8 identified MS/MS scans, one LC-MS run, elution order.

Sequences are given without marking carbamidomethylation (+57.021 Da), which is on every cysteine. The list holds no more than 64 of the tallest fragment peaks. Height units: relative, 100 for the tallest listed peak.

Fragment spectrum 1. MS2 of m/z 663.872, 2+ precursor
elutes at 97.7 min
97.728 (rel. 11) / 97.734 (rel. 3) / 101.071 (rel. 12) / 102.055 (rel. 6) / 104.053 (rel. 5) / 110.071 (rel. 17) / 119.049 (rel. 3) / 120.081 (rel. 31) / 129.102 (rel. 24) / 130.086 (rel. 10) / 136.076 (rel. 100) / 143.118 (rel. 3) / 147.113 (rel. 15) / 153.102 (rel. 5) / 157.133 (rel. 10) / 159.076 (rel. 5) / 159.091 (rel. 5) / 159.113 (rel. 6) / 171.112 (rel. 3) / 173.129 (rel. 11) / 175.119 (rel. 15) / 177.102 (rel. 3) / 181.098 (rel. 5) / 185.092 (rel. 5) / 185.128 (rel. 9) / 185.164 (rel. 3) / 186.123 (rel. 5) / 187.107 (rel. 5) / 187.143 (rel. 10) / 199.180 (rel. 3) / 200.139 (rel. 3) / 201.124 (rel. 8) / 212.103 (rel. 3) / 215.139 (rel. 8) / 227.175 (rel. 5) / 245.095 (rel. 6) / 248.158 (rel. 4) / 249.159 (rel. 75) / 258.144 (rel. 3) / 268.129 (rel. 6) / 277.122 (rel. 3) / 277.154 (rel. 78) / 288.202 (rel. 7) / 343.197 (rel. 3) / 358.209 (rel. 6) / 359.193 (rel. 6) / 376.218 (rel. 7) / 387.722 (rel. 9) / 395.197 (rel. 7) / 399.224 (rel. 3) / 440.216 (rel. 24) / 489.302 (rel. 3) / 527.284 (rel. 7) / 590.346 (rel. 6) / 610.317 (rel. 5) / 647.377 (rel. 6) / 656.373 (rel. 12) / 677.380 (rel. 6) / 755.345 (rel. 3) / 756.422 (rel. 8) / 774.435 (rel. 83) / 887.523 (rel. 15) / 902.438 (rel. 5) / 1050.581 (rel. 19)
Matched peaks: y1 = 147.113, y2 = 248.158, y3 = 376.218, y4 = 489.302, y5 = 590.346, y6 = 677.380, y7 = 774.435, y7++ = 387.722, y8 = 887.523, y9 = 1050.581, b2 = 277.154, b3 = 440.216, y1-H2O = 129.102, y1-NH3 = 130.086, y3-H2O = 358.209, y3-NH3 = 359.193, y7-H2O = 756.422, a2 = 249.159, int(PS) = 185.092, int(TL-CO) = 187.143, int(TL) = 215.139, int(TLQ) = 343.197, int(LPST) = 399.224, int(PSTLQ) = 527.284, imm Q = 101.071, imm Y = 136.076
Top candidate: YLYLPSTLQTK
Estimated confidence: high, 99%
PTMs: none
Intensity explained: 69%

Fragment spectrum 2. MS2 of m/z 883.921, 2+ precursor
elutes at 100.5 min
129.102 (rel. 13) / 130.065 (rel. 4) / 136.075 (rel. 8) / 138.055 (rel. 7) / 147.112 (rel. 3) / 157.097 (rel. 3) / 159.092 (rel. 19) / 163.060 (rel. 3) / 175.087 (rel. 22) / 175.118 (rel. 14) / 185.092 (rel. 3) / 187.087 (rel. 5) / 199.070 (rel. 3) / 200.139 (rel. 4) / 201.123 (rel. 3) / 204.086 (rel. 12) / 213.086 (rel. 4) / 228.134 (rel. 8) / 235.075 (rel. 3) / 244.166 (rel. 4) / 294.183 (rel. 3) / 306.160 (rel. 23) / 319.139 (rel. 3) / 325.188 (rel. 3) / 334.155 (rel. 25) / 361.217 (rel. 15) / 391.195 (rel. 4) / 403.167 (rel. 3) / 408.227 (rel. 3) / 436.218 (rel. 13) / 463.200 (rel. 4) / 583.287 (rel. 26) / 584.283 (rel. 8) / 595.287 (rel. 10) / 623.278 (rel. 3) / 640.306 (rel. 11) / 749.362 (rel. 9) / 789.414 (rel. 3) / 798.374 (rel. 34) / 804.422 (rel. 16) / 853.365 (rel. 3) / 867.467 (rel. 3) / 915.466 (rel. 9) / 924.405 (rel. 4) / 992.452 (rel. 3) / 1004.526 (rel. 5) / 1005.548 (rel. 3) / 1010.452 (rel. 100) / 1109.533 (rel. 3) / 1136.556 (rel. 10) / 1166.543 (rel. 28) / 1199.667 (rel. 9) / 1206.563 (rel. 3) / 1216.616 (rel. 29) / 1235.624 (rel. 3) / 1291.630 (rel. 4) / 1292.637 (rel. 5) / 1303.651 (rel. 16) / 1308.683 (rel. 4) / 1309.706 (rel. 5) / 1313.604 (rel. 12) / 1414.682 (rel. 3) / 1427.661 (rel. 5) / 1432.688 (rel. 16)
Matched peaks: y1 = 175.118, y8 = 798.374, y10 = 1010.452, y11 = 1109.533, y12 = 1166.543, y13 = 1313.604, y14 = 1427.661, y10-H2O = 992.452, b4-H2O = 436.218, b5-H2O = 583.287, b6-H2O = 640.306, int(NFG) = 319.139, int(PLN) = 325.188
Top candidate: EPLNFGVPDGSTGFSSR
Estimated confidence: fairly high, 90%
PTMs: none
Intensity explained: 39%

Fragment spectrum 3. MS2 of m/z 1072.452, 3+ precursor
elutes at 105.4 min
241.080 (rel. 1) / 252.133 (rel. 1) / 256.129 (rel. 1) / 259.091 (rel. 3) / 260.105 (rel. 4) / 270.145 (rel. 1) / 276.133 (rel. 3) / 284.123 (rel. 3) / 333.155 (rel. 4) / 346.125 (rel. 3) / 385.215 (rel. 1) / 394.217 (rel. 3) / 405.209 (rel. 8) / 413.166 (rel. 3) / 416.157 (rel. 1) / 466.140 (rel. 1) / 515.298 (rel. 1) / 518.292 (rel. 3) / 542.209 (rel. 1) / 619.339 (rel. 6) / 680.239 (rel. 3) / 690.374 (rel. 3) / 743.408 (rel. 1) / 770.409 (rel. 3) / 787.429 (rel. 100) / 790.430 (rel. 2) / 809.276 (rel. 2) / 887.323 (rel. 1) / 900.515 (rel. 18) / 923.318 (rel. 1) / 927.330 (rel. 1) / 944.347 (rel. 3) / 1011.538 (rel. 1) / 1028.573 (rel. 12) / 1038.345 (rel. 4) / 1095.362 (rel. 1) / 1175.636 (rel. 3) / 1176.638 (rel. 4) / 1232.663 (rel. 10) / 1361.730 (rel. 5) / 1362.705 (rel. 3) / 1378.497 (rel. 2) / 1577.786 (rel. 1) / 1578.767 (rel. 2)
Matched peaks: y3 = 405.209, y4 = 518.292, y5 = 619.339, y6 = 690.374, y7 = 787.429, y7++ = 394.217, y8 = 900.515, y9 = 1028.573, y10 = 1175.636, y11 = 1232.663, y14 = 1577.786, b2 = 260.105, y7-NH3 = 770.409, y7-H2O++ = 385.215, y9-NH3 = 1011.538, b4-H2O = 416.157, int(EE-H2O) = 241.080, int(PAT-H2O) = 252.133, int(EE) = 259.091, int(PAT) = 270.145, int(FQ) = 276.133, int(PGE) = 284.123, int(GFQ) = 333.155, int(EES) = 346.125, int(PGEE) = 413.166, int(PGEEE) = 542.209, y10 isotope = 1176.638
Top candidate: VCSSM(ox)DDNDGPGEEESEEGFQIPATITER
Estimated confidence: fairly high, 85%
PTMs: oxidation on M5
Intensity explained: 85%

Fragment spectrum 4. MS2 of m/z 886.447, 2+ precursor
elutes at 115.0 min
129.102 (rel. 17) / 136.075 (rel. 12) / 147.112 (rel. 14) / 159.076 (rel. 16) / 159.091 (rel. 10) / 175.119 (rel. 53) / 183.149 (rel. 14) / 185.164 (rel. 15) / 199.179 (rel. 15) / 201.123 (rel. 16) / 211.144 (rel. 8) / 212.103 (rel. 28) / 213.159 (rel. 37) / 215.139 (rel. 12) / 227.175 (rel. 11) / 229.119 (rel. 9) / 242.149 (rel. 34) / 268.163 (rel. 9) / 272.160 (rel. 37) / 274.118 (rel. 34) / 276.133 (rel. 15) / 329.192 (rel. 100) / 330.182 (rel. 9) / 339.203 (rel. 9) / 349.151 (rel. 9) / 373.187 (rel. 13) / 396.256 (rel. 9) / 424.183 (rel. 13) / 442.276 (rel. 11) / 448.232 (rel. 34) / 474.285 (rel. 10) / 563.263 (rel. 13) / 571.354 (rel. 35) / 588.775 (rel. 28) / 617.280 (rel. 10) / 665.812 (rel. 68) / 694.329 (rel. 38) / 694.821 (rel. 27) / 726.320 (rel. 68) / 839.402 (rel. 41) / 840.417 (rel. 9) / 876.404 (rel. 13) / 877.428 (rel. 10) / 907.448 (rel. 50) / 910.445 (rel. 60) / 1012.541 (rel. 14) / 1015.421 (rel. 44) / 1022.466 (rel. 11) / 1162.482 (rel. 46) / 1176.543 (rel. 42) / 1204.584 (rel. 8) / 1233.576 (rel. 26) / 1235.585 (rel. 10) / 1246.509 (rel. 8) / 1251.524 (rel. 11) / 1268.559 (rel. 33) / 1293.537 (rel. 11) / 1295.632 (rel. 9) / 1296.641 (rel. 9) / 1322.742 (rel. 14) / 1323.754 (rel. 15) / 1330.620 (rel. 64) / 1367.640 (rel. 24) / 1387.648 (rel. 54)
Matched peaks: y1 = 175.119, y3 = 329.192, y4 = 442.276, y8 = 907.448, y9 = 1022.466, y11 = 1176.543, y11++ = 588.775, y12 = 1233.576, y12++ = 617.280, y13++ = 665.812, y14 = 1387.648, y14++ = 694.329, b2 = 159.076, b3 = 272.160, b14 = 1330.620, precursor-H2O++ = 877.428, int(GPG) = 212.103, int(LGP) = 268.163, int(PGPGD) = 424.183
Top candidate: TGLLGPGPGDGCFTLPGR
Estimated confidence: high, 99%
PTMs: only the fixed ones
Intensity explained: 43%

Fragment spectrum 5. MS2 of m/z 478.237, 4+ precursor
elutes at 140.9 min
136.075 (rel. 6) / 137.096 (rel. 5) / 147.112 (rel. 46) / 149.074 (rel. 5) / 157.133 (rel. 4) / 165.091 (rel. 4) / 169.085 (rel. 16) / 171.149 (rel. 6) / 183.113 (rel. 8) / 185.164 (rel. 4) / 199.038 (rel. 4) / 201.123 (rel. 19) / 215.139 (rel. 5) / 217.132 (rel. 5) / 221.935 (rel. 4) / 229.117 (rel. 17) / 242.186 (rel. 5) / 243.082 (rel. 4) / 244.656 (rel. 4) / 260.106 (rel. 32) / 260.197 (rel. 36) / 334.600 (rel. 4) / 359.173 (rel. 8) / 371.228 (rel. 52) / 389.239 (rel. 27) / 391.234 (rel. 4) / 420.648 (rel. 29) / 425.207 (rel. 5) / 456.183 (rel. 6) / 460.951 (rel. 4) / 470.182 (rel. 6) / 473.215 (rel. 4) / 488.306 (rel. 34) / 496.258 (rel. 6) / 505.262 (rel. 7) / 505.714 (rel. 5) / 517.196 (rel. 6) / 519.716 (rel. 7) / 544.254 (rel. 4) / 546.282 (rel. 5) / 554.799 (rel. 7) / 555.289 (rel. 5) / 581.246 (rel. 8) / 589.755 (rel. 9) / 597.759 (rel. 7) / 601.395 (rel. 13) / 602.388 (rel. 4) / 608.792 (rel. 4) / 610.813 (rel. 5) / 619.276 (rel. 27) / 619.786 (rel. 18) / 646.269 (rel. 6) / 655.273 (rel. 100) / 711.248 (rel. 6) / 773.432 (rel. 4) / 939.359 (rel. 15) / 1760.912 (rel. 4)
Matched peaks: y1 = 147.112, y2 = 260.197, y4 = 488.306, y4++ = 244.656, y5 = 601.395, y2-H2O = 242.186, imm Y = 136.075
Top candidate: M(ox)QQQLDEYQELLDIK
Estimated confidence: fairly high, 90%
PTMs: oxidation on M1
Intensity explained: 20%

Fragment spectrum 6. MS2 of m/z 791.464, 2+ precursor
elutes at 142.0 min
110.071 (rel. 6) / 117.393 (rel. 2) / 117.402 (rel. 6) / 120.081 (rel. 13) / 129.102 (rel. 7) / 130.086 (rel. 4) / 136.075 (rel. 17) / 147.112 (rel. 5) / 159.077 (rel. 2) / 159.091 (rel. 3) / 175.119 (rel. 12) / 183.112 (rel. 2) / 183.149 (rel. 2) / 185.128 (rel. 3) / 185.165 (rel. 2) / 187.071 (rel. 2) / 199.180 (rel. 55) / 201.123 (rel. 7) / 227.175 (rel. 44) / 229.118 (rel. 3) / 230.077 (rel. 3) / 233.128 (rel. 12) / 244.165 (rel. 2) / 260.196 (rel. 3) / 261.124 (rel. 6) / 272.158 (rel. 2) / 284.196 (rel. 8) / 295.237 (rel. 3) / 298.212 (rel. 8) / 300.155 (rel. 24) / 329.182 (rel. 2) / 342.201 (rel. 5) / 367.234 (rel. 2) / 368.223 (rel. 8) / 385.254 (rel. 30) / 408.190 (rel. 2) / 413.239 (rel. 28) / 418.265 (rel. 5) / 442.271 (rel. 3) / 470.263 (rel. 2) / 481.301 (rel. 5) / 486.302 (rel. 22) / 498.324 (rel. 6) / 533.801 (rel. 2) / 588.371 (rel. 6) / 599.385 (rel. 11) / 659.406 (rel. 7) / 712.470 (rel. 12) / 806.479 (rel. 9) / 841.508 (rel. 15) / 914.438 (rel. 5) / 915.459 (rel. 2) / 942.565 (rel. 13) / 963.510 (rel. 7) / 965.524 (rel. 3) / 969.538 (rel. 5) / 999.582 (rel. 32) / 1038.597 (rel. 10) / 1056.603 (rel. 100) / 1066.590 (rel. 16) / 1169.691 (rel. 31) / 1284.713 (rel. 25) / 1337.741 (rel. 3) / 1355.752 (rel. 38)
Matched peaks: y1 = 175.119, y3 = 385.254, y4 = 486.302, y5 = 599.385, y6 = 712.470, y7 = 841.508, y8 = 942.565, y9 = 999.582, y10 = 1056.603, y11 = 1169.691, y12 = 1284.713, y13 = 1355.752, b2 = 227.175, b3 = 298.212, b4 = 413.239, y10-H2O = 1038.597, y13-H2O = 1337.741, b10-H2O = 965.524, a2 = 199.180, int(GT) = 159.077, int(LA) = 185.128, int(AD) = 187.071, int(DL-CO) = 201.123, int(DL) = 229.118, int(LAD) = 300.155, int(LGGT) = 329.182
Top candidate: LLADLGGTELLTPLR
Estimated confidence: high, 99%
PTMs: none
Intensity explained: 72%
Probable second peptide in the scan: IGIVGGCQEYTGAPYFAGISALK/3 at m/z 791.40, with y1 = 147.112, y2 = 260.196, b3 = 284.196, y4 = 418.265, y6 = 588.371, y7 = 659.406, y8 = 806.479, b9 = 914.438, y9 = 969.538, y10 = 1066.590

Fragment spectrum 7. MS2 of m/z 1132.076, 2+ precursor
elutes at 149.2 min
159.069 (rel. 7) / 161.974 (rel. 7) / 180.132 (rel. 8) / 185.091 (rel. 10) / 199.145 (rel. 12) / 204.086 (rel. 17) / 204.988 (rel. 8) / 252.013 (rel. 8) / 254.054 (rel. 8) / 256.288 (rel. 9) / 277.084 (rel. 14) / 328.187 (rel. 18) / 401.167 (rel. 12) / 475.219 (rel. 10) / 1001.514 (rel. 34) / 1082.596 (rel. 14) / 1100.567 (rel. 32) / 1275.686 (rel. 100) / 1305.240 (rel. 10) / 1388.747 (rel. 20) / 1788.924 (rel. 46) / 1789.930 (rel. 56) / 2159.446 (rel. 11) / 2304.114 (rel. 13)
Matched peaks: y11 = 1275.686, y12 = 1388.747, y16 = 1788.924, b2 = 199.145, b3 = 328.187, b4 = 475.219, int(PS) = 185.091, int(EM(ox)) = 277.084, int(PSTD) = 401.167, y16 isotope = 1789.930
Top candidate: VVEM(ox)PSTDLPLGTTFWLGQR
Estimated confidence: fairly high, 90%
PTMs: oxidation on M4
Intensity explained: 62%

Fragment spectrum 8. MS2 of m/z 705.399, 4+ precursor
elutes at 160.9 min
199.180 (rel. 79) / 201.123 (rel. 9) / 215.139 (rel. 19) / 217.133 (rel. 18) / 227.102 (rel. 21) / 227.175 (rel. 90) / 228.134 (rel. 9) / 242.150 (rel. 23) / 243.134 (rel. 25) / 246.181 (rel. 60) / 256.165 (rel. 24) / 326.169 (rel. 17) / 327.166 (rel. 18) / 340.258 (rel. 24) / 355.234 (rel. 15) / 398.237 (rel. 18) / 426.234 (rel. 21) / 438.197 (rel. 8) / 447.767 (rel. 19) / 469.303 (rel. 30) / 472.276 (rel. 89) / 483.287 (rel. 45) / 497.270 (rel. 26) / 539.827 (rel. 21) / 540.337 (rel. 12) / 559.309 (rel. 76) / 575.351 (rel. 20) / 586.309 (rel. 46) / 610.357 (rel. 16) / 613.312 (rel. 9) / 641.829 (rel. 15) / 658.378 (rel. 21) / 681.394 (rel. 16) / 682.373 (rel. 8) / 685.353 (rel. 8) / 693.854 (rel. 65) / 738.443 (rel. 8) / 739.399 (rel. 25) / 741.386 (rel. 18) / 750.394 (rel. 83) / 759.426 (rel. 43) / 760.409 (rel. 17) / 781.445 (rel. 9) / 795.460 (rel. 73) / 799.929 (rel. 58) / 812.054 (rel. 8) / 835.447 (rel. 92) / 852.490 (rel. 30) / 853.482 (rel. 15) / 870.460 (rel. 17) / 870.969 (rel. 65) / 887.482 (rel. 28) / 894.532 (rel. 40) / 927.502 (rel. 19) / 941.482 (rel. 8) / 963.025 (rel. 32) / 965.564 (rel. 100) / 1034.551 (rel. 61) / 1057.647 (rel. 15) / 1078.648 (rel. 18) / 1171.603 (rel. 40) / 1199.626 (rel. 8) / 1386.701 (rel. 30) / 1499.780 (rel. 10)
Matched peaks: y2 = 246.181, y4 = 472.276, y5 = 559.309, y6 = 658.378, y7 = 759.426, y8 = 887.482, y9 = 1034.551, y10 = 1171.603, y10++ = 586.309, y12 = 1386.701, y12++ = 693.854, y13 = 1499.780, y13++ = 750.394, y14++ = 799.929, y15++ = 835.447, y16++ = 870.969, y17++ = 927.502, y18++ = 963.025, b2 = 227.175, b3 = 340.258, b4 = 469.303, b7 = 738.443, b8 = 795.460, b9 = 894.532, b10 = 965.564, b11 = 1078.648, y8-NH3 = 870.460, y11-NH3++ = 641.829, y13-H2O++ = 741.386, a2 = 199.180, int(LS) = 201.123, int(IE-CO) = 215.139, int(EP) = 227.102, int(AGV) = 228.134, int(AAV) = 242.150, int(IE) = 243.134, int(ALA) = 256.165, int(PEV) = 326.169, int(PTAG) = 327.166, int(VALA) = 355.234, int(PTAGV) = 426.234, int(PTAGVA) = 497.270
Top candidate: LLIEPTAGVALAAVLSQHFQTVSPEVK
Estimated confidence: high, 99%
PTMs: none
Intensity explained: 82%

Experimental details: Biological source: Mus musculus. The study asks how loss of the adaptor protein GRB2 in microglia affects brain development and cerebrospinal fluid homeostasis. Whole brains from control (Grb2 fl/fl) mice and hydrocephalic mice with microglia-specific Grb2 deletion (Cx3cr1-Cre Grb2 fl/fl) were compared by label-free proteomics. The enzyme used for digestion was trypsin. Acquisition: HCD on Q Exactive Plus.